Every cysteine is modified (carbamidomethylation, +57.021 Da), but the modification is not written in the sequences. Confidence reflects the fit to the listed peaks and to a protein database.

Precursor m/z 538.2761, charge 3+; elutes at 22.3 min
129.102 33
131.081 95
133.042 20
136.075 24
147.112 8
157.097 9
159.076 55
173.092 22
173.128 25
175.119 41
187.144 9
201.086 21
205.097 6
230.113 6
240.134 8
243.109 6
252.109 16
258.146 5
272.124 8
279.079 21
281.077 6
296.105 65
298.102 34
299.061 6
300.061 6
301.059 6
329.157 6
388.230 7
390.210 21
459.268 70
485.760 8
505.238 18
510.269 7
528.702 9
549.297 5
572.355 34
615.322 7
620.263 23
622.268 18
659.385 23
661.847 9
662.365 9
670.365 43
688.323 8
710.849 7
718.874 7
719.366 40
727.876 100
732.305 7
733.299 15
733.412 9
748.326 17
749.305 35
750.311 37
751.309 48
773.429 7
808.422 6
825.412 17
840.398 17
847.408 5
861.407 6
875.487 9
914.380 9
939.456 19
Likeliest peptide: SADGRPAGQNSIANVR
P(correct): 0.99
Mods: none | Molecular formula: C64H109N25O24 | Error: -0.8 ppm | Bonds covered: 8 of 15 | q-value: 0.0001 | Source protein: Uncharacterized protein (TGGT1_250700, S7V0J5) | Taxon: Toxoplasma gondii | Measured neutral mass: 1611.806 Da
Ion assignments: 131.081 a2, 159.076 b2, 175.119 y1, 243.109 internal QN, 329.157 internal DGR, 388.230 y3, 459.268 y4, 572.355 y5, 659.385 y6, 661.847 y13-17^2, 670.365 y13^2, 710.849 b15-18^2, 718.874 y14-18^2, 719.366 y14-17^2, 727.876 y14^2, 773.429 y7, 840.398 b9

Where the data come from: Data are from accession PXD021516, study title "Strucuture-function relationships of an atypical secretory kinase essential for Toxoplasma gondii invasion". The sample is from Toxoplasma gondii GT1. Protein digestion was performed with trypsin. The measurements were made on Q Exactive Plus.